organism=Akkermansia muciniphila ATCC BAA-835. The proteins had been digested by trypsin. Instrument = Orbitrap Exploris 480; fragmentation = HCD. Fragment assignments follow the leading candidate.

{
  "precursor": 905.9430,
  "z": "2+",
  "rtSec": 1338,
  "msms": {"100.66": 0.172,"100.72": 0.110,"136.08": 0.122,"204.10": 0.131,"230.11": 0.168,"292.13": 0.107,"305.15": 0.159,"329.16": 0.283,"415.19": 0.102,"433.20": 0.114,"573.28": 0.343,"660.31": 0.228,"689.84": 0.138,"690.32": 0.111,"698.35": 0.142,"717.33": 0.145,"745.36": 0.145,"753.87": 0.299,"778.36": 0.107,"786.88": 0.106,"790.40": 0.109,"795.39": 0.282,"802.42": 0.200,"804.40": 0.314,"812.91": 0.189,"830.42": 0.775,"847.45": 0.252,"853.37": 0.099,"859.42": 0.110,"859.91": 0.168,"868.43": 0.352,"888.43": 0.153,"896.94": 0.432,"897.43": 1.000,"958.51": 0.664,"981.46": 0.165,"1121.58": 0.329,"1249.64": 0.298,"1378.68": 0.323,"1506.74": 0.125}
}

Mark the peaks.
204.10 (y2 +QG), 305.15 (y3 +T), 433.20 (y4 +Q), 853.37 (y7 +YQE), 981.46 (y8 +K), 329.16 (b3 +RGD), 573.28 (b5 +LM), 660.31 (b6 +S), 717.33 (b7 +G), 830.42 (b8 +L), 958.51 (b9 +K), 1121.58 (b10 +Y), 1249.64 (b11 +Q), 1378.68 (b12 +E), 689.84 (b12++), 1506.74 (b13 +Q), 753.87 (b13++), 804.40 (b14++ +T), 868.43 (b15++ +Q), 415.19 (y4-H2O), 745.36 (b13-NH3++), 795.39 (b14-H2O++), 859.42 (b15-H2O++), 859.91 (b15-NH3++), 802.42 (a8), 896.94 (precursor-H2O++), 897.43 (precursor-NH3++), 230.11 (internal QT), 292.13 (internal YQ), 136.08 (immonium Y)

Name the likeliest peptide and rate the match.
{"RGDLMSGLKYQEQTQG": "99%"}

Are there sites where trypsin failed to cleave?
Count: 2. Location: after R1 and K9.

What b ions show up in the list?
b3, b5, b6, b7, b8, b9, b10, b11, b12, b13, b14 and b15.

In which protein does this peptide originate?
Peptidase S1 and S6 chymotrypsin/Hap (Amuc_0176, B2ULX6), residues 319 to 334.

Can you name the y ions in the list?
y2, y3, y4, y7 and y8.